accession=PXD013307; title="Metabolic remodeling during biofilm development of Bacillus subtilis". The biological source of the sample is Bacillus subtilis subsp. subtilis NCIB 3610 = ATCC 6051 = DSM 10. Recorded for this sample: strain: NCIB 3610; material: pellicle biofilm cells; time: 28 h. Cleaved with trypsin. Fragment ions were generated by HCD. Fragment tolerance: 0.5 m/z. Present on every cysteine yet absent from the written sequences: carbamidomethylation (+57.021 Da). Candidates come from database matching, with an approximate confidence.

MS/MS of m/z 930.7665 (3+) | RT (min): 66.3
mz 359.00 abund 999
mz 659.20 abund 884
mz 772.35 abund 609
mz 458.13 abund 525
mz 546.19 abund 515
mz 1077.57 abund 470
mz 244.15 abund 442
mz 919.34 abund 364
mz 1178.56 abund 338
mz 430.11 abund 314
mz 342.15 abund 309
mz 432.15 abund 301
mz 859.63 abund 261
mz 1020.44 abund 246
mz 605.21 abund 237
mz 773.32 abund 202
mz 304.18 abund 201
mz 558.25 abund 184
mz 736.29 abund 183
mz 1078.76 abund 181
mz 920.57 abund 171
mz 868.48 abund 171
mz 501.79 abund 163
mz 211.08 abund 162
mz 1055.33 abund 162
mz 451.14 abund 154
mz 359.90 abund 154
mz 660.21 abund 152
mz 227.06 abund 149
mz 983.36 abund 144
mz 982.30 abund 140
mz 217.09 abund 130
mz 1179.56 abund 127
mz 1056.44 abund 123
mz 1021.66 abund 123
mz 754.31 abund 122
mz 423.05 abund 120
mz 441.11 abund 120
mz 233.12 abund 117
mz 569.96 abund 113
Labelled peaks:
y2 304.18
y4 432.15
y4 2+ 217.09
y5 546.19
y6 659.20
y7 772.35
y8 919.34
y9 1020.44
y10 1077.57
y11 1178.56
y16 2+ 868.48
b2 244.15
b3 359.00
b4 458.13
b5 605.21
b6 736.29
b9 1055.33
b2-NH3 227.06
b4-NH3 441.11
a4 430.11
y7-H2O or y14-H2O 2+ 754.31
b3 isotope 359.90
y6 isotope 660.21
y7 isotope 773.32
b9 isotope 1056.44
y10 isotope 1078.76
y11 isotope 1179.56
Call: DQDVFMGDFPIMTDTGTFIINGAER
Reliability: 0.99
Modified residues: none
Error: +3.6 ppm
Bond coverage: 15 of 24